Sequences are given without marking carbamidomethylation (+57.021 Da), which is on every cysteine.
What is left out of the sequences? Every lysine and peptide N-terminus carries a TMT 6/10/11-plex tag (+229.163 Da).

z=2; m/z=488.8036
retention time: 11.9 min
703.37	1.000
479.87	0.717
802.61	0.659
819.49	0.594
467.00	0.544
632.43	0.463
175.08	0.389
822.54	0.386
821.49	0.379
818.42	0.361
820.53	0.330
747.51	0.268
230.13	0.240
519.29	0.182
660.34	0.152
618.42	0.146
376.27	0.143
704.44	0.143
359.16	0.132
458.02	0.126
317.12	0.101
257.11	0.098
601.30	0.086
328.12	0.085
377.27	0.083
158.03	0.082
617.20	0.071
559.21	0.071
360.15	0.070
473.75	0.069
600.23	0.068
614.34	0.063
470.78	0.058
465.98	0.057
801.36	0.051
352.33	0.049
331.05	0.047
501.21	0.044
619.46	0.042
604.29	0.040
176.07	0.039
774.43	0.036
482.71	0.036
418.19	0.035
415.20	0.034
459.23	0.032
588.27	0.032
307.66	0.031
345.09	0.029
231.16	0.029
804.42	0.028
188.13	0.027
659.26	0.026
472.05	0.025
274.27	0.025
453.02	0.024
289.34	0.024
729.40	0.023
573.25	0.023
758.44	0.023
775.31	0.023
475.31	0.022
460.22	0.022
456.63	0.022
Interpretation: STTIAVR - 99%
Elemental formula: C39[13C]4H78N11[15N]O13 | Explained intensity: 41% | Backbone bonds with an ion: 6 of 6 | Residues the ladder does not order: none
Identified fragments:
y1-NH3: 158.03
y1: 175.08
y4^2: 230.13
y2-NH3: 257.11
y2: 274.27
b1: 317.12
y3-NH3: 328.12
y3: 345.09
b2: 418.19
parent-H2O^2: 479.87
b3-H2O: 501.21
b3: 519.29
b4-H2O: 614.34
b4: 632.43
y6: 660.34
b5: 703.37
b5+i: 704.44
a6: 774.43

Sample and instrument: The study's record names Homo sapiens and Mus musculus. Sample conditions: material: hippocampus; tmt channels: Ubqln2 knockout and wild type littermates mixed; method: TMT10-plex SPS-MS3, Orbitrap Fusion; fraction: 2. Protein cleavage by trypsin. The technique used to fragment the peptides was CID. Fragments were measured at unit resolution, so match them within 0.5 m/z.